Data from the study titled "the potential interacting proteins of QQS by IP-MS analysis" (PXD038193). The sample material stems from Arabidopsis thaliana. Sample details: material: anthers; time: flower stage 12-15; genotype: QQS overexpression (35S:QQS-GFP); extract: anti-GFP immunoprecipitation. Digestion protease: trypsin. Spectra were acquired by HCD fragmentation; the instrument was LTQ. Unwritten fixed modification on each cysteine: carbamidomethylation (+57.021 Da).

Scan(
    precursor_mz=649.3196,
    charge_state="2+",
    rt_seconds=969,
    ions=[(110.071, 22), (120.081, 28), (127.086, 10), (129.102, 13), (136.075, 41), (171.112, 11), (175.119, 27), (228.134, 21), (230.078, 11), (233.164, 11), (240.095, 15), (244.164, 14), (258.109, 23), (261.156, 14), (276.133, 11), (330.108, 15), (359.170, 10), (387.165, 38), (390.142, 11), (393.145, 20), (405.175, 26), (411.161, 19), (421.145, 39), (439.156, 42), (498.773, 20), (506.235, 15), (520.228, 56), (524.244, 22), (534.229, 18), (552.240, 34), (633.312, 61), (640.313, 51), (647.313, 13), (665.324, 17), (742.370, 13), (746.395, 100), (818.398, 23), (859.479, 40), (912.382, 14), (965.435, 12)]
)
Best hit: EGDHIIIGQCR - 50%; or EGDHLIIGQCR - 50%
The I/L forms fit the peaks equally well.
Fragment assignments, taking the likeliest candidate: 175.119 y1, 520.228 y4, 633.312 y5, 746.395 y6, 859.479 y7, 498.773 y8++, 439.156 b4, 552.240 b5, 665.324 b6, 421.145 b4-H2O, 534.229 b5-H2O, 647.313 b6-H2O, 411.161 a4, 524.244 a5, 640.313 prec-H2O++, 171.112 internal-IG, 110.071 H immonium